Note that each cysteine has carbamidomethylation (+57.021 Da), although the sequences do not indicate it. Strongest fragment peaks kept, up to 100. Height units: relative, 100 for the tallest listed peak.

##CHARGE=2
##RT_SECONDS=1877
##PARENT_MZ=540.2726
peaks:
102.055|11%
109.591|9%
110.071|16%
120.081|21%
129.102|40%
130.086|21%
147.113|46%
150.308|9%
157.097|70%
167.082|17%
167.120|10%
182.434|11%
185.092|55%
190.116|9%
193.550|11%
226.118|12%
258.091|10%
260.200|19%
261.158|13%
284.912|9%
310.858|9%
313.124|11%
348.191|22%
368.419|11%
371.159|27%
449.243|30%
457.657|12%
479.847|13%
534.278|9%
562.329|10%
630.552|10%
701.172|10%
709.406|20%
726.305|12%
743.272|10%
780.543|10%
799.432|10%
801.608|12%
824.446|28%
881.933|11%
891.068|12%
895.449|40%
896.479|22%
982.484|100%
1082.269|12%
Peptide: PSADFLTSNK [99%]
Theoretical neutral mass: 1078.5295 Da
Precursor error: +1.1 ppm
Cleavages seen: 8 of 9
Observed mass: 1078.531 Da
Identified fragments: 120.081 [immonium F]; 129.102 [y1-H2O]; 130.086 [y1-NH3]; 147.113 [y1]; 157.097 [a2]; 167.082 [b2-H2O]; 185.092 [b2]; 261.158 [y2]; 348.191 [y3]; 371.159 [b4]; 449.243 [y4]; 562.329 [y5]; 709.406 [y6]; 895.449 [y8]; 982.484 [y9]

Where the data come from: Species sampled: Homo sapiens. Enzyme used for proteolysis: trypsin. Fragmentation by HCD.